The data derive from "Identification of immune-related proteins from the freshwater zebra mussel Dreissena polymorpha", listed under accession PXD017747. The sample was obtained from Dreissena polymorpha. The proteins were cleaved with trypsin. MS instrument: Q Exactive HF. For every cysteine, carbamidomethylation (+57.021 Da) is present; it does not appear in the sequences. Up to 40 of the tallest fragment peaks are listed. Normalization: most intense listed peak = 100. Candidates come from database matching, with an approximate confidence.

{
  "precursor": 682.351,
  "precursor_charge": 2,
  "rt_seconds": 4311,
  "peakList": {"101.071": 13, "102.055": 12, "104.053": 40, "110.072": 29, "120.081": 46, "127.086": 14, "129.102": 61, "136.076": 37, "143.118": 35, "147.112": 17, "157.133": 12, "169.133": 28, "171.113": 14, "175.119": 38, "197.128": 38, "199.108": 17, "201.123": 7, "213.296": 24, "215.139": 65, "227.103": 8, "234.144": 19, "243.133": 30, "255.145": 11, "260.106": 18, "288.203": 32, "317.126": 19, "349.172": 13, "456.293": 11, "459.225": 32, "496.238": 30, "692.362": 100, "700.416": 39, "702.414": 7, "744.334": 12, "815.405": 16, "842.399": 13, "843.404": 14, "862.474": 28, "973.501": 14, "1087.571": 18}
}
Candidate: EIMQGIPVFDSK (99%)
Modifications: none
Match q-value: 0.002
From protein: Sideroflexin-1 (DPMN_168174, A0A9D4IVP2)
Species: Dreissena polymorpha
Explained peaks: 101.071 [imm Q], 102.055 [a1], 104.053 [imm M], 120.081 [imm F], 129.102 [y1-18], 143.118 [int GI-28], 147.112 [y1], 169.133 [int PV-28], 171.113 [int GI], 197.128 [int PV], 215.139 [a2], 234.144 [y2], 243.133 [b2], 260.106 [int MQ], 317.126 [int MQG], 349.172 [y3], 459.225 [int PVFD], 496.238 [y4], 692.362 [y6], 862.474 [y8], 973.501 [y9-17]